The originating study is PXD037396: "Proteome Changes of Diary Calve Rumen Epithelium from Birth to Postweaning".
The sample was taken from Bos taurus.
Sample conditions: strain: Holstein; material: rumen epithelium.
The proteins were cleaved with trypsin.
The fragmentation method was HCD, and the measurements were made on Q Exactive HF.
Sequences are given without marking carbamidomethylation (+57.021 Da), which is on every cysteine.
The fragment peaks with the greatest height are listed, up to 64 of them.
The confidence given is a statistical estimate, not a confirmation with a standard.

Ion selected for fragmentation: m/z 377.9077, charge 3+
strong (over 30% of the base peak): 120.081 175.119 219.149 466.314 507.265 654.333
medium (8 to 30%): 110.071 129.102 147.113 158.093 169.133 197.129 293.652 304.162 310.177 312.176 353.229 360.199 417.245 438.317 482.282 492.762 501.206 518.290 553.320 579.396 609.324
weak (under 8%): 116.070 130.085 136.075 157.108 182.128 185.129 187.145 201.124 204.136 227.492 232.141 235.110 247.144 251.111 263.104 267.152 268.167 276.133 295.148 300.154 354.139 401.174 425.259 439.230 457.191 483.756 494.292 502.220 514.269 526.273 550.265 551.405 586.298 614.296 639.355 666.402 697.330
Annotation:
- 175.119: y1 +R
- 312.176: y2 +H
- 425.259: y3 +L
- 482.282: y4 +G
- 553.320: y5 +A
- 666.402: y6 +L
- 353.229: b3 +RPV
- 466.314: b4 +L
- 579.396: b5 +L
- 157.108: y1-H2O
- 158.093: y1-NH3
- 295.148: y2-NH3
- 438.317: a4
- 551.405: a5
- 110.071: imm. H
Best hit: RPVLLAGLHR
ID confidence: very strong
Modified residues: none | Monoisotopic mass: 1130.7036 Da | Share of listed intensity explained: 27% | Backbone bonds with an ion: 7 of 9 | Source protein: NADH dehydrogenase [ubiquinone] 1 subunit C2 (NDUFC2, Q02827) | Residues: 51-60 | Measured neutral mass: 1130.701 Da | Residues the ladder does not order: R1-V3